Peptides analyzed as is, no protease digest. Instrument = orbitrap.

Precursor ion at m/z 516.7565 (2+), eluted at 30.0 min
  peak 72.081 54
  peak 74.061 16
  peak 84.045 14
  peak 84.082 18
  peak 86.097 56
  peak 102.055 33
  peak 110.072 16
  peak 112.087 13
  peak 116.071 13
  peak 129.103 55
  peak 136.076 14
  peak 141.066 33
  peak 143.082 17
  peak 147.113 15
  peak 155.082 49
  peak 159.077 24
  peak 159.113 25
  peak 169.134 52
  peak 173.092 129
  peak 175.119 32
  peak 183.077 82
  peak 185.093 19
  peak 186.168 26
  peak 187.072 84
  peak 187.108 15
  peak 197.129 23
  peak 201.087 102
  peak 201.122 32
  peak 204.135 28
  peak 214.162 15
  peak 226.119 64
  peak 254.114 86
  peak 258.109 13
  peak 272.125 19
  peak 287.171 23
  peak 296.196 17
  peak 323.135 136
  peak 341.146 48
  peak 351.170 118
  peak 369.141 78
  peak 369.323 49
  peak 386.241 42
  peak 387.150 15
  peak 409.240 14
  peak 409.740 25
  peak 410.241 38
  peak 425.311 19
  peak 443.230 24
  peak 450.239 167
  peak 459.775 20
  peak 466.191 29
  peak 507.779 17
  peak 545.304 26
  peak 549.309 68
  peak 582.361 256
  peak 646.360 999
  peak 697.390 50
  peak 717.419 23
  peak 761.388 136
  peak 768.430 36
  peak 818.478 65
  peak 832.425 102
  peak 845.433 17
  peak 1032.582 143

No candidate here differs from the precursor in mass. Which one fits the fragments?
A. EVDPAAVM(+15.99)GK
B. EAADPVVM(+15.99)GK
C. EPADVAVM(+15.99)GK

B, that is, EAADPVVM(+15.99)GK.

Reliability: secure, 99%
Identified fragments: {"V immonium": 72.081, "E-H2O immonium": 84.045, "K-NH3 immonium": 84.082, "a1": 102.055, "y1-H2O": 129.103, "int. AA": 143.082, "y1": 147.113, "int. AD-CO": 159.077, "int. PV-CO": 169.134, "a2": 173.092, "b2-H2O": 183.077, "int. AD": 187.072, "y2-NH3": 187.108, "int. PV": 197.129, "b2": 201.087, "y2": 204.135, "b3-H2O": 254.114, "int. AAD": 258.109, "b3": 272.125, "y3-CH4SO": 287.171, "int. PVV": 296.196, "y3": 351.170, "b4-H2O": 369.141, "y4-CH4SO": 386.241, "b4": 387.150, "y9-H2O++": 443.230, "y4": 450.239, "b5-H2O": 466.191, "y5": 549.309, "y6-CH4SO": 582.361, "y6": 646.360, "y7-CH4SO": 697.390, "y7": 761.388, "y8-CH4SO": 768.430, "y8": 832.425}